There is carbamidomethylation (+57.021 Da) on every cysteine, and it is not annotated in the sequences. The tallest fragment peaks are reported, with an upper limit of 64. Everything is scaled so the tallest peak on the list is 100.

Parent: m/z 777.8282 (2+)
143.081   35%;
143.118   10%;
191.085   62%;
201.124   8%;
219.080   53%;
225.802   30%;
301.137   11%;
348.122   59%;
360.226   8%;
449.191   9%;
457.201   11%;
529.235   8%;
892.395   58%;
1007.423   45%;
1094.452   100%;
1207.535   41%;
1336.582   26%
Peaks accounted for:
449.19	y3 +NCR
892.40	y7
1007.42	y8 +D
1094.45	y9 +S
1207.54	y10 +L
1336.58	y11 +E
219.08	b2 +SM
348.12	b3 +E
191.09	a2
201.12	LS internal
Candidates, best first:
1. SMELSDISNENCR - high, 99%
Modifications: only the fixed ones
Formula: C59H99N19O26S2
Calculated monoisotopic mass: 1553.6450 Da
Mass error: -2.0 ppm
Intensity explained: 80%
Protein match: Transmembrane glycoprotein NMB (Gpnmb, Q99P91)
Position in protein: 362-374

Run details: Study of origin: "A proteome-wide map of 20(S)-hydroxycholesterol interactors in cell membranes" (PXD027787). The sample was obtained from Mus musculus. Sample details: strain: NIH3T3; material: cell lysate; extract: biotinylated 20(S)-hydroxycholesterol probe pulldown. The protease here was trypsin. The spectra were recorded with HCD fragmentation.